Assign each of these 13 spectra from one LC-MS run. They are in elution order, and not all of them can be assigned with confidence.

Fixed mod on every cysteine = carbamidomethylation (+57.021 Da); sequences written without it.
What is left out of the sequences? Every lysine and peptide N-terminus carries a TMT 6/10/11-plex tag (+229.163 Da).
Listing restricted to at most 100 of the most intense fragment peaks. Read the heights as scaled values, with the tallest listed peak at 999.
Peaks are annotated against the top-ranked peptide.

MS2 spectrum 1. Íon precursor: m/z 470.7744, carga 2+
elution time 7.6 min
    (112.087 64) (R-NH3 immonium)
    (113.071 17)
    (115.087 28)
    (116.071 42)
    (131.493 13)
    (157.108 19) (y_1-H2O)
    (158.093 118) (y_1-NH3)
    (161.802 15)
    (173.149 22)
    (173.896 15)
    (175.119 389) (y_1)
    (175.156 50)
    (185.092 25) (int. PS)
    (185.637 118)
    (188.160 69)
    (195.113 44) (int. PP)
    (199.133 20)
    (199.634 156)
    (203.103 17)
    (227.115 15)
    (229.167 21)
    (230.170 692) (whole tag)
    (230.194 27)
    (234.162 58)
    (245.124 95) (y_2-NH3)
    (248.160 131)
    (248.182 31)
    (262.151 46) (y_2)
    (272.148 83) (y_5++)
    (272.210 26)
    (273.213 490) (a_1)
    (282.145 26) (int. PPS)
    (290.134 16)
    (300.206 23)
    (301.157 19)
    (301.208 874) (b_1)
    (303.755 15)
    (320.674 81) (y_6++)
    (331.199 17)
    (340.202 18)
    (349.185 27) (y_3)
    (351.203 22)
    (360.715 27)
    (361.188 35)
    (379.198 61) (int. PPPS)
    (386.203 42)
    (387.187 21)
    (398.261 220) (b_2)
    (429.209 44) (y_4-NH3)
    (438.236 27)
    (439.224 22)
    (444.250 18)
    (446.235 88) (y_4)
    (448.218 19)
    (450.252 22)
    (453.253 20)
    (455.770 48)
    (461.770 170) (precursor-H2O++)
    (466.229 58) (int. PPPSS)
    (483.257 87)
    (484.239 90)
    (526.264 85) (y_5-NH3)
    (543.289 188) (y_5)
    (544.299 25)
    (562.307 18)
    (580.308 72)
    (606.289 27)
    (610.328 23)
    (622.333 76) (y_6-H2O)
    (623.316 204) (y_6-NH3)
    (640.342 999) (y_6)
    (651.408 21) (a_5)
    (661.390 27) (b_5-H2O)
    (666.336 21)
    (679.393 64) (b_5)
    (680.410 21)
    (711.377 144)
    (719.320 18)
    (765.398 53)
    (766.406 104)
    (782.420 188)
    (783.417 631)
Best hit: APPPSSR - high
Backbone bonds with an ion: 6 of 6 | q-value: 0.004 | Taxon: Gallus gallus | Stretches of unproven order: none

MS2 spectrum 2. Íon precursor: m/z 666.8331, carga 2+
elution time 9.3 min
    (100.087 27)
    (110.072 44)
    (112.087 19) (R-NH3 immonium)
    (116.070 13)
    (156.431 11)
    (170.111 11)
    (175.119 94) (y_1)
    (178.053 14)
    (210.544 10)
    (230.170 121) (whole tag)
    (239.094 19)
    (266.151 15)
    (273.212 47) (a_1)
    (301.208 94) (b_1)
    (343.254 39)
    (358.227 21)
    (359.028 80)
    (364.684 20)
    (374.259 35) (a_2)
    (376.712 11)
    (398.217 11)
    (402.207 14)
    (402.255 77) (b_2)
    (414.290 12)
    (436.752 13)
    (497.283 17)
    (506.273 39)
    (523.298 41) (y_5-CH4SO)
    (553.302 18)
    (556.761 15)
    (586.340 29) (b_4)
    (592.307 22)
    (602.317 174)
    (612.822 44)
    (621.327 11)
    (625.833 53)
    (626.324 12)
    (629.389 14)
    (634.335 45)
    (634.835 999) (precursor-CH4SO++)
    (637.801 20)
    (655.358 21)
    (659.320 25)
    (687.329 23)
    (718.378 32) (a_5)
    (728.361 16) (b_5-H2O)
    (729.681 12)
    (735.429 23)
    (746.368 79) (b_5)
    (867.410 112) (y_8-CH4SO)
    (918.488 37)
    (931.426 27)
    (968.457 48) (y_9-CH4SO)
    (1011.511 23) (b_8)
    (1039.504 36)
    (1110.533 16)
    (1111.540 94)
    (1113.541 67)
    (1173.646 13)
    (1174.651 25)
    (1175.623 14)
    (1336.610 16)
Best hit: ATPSCPPAM(ox)R - moderate

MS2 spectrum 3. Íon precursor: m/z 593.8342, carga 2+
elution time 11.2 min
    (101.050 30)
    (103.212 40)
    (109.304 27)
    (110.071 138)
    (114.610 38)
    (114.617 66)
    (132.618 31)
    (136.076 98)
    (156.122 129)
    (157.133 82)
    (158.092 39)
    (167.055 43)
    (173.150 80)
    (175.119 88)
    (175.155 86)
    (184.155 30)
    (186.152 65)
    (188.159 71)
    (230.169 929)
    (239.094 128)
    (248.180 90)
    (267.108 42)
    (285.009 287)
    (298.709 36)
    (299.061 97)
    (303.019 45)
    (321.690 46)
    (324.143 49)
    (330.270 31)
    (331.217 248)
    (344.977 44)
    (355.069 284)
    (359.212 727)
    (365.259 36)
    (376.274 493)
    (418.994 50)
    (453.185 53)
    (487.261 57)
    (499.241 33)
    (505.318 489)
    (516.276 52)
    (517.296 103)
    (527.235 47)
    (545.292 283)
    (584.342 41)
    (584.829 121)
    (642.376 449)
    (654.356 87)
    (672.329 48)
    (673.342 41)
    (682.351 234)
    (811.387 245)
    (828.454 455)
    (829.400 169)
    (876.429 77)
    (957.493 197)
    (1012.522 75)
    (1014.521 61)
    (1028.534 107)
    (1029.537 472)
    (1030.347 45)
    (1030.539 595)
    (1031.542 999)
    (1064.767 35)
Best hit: no peptide assigned

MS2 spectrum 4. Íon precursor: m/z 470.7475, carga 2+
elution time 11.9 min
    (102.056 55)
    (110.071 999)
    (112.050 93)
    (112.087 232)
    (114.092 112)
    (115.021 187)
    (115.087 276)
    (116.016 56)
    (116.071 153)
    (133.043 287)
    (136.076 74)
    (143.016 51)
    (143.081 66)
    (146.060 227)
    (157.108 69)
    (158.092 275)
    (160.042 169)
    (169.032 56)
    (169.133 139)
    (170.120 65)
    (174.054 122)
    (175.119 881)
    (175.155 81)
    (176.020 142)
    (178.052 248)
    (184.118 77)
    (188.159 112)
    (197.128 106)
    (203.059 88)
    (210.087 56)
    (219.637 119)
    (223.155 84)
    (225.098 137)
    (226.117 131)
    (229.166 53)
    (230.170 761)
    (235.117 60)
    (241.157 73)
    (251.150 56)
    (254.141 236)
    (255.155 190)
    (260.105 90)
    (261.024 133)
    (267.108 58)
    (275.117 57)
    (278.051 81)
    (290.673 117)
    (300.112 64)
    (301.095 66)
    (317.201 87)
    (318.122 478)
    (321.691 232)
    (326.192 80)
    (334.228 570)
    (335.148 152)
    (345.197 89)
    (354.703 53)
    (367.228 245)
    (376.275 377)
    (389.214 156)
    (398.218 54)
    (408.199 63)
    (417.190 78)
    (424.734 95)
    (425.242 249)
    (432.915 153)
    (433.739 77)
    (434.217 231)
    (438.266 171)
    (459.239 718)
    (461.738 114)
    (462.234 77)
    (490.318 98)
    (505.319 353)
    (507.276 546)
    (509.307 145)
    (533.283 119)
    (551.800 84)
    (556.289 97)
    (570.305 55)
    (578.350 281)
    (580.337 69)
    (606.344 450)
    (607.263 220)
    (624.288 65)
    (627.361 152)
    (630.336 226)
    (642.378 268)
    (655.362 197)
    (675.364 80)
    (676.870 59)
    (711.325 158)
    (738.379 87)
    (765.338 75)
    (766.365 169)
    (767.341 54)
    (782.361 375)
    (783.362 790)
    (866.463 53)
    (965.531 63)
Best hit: no peptide assigned

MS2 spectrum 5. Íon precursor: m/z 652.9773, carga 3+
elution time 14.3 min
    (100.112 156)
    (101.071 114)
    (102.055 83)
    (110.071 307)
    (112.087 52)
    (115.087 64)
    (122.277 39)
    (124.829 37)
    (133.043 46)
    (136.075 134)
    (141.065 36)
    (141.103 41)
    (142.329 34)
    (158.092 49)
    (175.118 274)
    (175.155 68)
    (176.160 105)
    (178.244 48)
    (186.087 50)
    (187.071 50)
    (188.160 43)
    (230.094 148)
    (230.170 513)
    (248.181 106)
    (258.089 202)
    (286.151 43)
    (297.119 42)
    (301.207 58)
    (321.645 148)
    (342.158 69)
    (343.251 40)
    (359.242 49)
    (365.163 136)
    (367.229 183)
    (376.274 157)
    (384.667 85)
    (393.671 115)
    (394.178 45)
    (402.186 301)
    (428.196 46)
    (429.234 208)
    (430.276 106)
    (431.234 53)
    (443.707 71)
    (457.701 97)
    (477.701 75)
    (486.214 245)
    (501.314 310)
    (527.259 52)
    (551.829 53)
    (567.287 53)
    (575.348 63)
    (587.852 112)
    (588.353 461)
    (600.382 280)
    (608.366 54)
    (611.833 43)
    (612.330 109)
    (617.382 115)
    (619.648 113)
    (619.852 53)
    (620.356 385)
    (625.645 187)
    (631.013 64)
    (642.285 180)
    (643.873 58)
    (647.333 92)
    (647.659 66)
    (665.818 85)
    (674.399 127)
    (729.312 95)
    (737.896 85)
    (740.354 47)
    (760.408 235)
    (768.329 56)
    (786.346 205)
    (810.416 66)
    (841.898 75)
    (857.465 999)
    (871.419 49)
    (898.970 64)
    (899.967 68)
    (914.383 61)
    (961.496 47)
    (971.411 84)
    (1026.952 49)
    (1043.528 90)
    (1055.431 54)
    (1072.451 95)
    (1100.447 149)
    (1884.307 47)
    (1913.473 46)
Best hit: no confident match

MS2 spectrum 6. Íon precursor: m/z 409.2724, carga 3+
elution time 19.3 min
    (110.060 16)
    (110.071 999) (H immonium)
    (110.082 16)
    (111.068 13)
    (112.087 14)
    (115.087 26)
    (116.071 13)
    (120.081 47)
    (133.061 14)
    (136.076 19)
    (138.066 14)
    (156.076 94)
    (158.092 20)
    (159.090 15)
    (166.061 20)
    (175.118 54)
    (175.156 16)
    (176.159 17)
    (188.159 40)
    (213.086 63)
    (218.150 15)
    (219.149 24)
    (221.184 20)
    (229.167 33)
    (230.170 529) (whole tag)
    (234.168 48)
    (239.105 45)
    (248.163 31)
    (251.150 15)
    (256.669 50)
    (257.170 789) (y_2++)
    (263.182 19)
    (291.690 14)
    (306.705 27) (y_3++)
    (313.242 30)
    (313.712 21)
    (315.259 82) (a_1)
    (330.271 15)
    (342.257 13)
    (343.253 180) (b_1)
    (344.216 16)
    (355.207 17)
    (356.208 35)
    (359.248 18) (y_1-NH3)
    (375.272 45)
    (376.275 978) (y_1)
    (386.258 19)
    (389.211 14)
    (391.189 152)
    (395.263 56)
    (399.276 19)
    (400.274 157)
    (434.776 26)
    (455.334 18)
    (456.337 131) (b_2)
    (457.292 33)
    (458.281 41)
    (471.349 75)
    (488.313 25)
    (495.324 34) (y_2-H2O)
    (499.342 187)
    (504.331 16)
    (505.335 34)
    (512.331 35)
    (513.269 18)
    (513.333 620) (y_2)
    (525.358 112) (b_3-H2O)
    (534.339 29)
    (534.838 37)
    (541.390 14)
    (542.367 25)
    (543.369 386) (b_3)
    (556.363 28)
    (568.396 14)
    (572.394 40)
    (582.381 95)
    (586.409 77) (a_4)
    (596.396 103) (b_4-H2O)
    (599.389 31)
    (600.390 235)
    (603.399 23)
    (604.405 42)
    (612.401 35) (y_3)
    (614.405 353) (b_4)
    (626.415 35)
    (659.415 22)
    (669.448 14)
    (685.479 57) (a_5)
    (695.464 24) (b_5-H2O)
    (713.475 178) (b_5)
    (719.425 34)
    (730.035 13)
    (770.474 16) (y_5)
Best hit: ILSAVHK - low / LGVTLHK - very low
The evidence is split between these peptides.

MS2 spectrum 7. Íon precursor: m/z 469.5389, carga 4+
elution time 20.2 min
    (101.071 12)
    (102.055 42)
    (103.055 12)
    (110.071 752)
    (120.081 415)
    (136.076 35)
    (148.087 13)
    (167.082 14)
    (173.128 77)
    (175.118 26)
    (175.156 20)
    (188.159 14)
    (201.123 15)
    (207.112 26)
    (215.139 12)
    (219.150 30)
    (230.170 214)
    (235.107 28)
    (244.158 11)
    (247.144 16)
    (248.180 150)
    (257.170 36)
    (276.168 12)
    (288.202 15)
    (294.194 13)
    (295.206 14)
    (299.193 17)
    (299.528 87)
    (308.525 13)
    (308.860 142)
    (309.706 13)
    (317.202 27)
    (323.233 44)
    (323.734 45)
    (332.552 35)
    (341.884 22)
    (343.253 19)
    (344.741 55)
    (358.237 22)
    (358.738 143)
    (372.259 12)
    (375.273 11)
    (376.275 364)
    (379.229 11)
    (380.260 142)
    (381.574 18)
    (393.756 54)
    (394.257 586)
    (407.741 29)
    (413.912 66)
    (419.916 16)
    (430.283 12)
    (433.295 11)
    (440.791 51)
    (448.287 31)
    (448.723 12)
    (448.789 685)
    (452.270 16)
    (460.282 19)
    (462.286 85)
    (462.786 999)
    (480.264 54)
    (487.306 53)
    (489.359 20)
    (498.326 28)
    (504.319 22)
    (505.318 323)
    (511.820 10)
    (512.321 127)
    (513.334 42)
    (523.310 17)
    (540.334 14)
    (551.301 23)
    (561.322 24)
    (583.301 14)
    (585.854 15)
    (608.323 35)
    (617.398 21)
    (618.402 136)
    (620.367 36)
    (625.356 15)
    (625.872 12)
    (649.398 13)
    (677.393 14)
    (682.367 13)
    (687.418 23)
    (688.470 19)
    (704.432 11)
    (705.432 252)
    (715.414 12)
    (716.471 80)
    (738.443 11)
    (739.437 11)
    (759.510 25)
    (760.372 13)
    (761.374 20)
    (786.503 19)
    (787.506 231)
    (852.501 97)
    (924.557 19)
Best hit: no reliable match

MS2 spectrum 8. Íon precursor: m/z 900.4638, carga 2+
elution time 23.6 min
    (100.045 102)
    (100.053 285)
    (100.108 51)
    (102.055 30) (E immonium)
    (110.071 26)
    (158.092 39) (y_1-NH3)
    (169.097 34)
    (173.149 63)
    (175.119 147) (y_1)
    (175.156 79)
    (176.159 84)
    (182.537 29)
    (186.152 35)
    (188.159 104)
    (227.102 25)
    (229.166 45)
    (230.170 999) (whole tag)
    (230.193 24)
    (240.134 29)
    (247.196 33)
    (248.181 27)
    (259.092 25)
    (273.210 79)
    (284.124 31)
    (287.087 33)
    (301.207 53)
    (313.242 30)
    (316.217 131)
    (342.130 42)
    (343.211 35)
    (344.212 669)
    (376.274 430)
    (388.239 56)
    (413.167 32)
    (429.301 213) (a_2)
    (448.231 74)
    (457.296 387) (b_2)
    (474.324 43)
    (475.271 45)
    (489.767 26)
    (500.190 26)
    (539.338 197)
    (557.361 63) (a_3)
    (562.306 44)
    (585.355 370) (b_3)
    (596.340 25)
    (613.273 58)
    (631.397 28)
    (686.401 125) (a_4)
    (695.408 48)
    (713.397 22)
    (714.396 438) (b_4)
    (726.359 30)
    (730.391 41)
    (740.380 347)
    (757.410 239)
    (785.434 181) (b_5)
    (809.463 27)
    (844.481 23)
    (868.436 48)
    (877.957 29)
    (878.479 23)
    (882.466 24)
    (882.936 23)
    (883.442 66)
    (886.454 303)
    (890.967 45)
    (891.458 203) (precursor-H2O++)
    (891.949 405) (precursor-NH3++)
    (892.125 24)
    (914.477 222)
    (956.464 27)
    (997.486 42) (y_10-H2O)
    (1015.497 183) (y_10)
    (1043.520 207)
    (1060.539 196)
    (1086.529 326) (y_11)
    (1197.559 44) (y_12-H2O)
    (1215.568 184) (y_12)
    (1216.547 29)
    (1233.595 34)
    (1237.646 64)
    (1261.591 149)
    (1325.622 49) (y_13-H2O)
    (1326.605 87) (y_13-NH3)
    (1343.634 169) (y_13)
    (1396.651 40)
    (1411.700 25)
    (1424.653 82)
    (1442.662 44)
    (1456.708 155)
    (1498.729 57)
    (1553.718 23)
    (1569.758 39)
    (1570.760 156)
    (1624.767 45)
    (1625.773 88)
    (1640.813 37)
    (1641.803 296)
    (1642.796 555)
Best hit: QVQEAGEEGRGPASR - low / QVQEAEGEGRGPASR - very low
Two adjacent residues could be the other way round.

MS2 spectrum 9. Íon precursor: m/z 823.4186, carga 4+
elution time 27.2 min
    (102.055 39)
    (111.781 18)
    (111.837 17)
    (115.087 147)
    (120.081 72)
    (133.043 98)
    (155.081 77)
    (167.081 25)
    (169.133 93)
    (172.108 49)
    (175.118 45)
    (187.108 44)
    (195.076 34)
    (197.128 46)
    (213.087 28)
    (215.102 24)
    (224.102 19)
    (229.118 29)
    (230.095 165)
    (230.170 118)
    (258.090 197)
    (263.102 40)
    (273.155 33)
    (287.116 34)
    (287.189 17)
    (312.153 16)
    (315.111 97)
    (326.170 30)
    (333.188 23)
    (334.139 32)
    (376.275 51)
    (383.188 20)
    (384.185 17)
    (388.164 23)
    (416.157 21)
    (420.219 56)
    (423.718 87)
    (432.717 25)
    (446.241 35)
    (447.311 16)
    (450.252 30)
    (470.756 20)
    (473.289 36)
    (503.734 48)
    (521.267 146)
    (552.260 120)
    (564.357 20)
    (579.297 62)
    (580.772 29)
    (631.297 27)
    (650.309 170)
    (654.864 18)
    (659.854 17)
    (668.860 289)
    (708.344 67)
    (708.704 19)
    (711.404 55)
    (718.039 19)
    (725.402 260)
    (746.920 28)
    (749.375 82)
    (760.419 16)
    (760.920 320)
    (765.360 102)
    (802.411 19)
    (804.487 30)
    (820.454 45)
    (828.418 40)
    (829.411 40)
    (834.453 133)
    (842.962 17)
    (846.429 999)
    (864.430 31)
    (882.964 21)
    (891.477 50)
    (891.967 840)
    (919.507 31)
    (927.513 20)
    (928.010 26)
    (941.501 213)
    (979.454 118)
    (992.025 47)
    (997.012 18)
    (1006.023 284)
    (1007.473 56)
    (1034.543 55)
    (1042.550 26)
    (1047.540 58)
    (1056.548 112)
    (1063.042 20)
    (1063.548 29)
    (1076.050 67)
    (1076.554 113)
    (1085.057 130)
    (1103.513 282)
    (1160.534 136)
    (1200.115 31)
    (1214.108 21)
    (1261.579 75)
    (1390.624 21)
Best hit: unknown

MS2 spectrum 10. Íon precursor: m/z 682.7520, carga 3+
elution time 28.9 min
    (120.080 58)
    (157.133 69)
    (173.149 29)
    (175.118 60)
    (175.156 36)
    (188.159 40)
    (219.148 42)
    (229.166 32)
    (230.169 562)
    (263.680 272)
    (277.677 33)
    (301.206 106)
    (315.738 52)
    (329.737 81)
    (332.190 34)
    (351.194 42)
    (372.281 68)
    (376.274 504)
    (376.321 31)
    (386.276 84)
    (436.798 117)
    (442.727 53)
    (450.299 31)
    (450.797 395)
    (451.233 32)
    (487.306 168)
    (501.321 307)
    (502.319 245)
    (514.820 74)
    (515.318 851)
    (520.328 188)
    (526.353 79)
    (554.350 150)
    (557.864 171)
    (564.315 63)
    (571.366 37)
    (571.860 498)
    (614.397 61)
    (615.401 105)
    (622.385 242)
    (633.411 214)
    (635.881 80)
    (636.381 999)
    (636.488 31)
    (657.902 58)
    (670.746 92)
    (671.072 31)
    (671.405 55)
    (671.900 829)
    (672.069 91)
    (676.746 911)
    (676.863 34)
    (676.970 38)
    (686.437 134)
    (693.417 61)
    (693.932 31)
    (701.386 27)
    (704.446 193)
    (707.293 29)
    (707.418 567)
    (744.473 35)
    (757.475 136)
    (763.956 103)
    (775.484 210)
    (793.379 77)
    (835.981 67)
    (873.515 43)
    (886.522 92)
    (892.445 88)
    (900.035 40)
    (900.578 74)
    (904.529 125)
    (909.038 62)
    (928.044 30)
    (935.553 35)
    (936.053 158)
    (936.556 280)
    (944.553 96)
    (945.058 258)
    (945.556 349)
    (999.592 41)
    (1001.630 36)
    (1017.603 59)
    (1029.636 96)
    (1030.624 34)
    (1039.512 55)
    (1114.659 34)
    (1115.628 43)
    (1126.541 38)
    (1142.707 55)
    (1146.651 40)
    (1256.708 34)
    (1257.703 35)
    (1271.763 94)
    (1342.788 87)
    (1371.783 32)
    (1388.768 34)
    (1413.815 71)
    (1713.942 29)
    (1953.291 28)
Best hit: unknown

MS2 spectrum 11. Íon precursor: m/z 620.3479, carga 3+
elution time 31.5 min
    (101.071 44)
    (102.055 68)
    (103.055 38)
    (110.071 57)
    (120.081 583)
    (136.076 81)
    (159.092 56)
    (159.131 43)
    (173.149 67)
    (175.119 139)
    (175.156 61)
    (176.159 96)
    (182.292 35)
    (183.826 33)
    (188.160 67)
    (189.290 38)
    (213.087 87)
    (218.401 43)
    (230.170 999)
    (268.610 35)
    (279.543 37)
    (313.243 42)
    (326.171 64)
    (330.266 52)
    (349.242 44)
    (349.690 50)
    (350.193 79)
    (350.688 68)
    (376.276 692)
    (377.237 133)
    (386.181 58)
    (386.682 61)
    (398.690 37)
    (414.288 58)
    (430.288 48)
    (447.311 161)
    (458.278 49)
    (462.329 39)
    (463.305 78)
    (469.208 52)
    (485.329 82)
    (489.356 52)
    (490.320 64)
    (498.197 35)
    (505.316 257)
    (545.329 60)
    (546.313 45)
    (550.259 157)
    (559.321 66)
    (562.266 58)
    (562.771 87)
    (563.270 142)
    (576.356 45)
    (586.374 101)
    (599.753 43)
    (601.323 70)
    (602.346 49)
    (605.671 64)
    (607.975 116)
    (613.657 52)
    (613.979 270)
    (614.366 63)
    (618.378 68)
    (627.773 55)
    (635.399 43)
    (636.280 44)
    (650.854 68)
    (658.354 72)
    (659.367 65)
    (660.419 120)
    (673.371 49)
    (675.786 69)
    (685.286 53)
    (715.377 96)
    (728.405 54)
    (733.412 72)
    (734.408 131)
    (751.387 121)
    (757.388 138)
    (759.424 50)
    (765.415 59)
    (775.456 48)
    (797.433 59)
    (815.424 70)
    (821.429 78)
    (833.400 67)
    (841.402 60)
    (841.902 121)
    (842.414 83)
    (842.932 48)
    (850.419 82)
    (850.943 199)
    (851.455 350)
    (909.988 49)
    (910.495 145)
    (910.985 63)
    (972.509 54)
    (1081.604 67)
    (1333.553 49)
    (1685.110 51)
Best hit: none found

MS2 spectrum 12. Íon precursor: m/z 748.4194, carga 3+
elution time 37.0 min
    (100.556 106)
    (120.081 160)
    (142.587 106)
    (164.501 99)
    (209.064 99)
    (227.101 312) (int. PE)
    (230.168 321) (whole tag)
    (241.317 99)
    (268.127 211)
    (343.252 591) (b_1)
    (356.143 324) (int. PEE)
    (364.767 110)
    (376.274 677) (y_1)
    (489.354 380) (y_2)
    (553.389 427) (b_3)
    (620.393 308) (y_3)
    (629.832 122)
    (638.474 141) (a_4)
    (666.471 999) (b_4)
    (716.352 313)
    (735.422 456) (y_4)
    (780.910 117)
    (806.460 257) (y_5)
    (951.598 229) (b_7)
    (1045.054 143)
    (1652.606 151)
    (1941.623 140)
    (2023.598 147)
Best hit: IPLIPSTPEEMADMLK - very high
Backbone bonds with an ion: 9 of 15 | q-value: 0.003 | Taxon: Gallus gallus | Stretches of unproven order: P2-L3, P5-T7, P8-M11

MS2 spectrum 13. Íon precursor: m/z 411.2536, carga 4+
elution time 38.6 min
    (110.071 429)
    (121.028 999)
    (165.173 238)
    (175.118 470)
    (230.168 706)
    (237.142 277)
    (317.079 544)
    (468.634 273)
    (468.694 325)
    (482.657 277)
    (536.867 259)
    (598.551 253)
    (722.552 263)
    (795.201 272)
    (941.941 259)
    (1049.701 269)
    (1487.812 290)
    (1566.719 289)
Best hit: unidentified

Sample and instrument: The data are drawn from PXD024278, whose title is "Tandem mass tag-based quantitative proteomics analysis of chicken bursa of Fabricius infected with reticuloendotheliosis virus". The material is from Gallus gallus. Protein digestion was performed with trypsin. The mass spectrometer used was Q Exactive Plus, with HCD as the fragmentation method.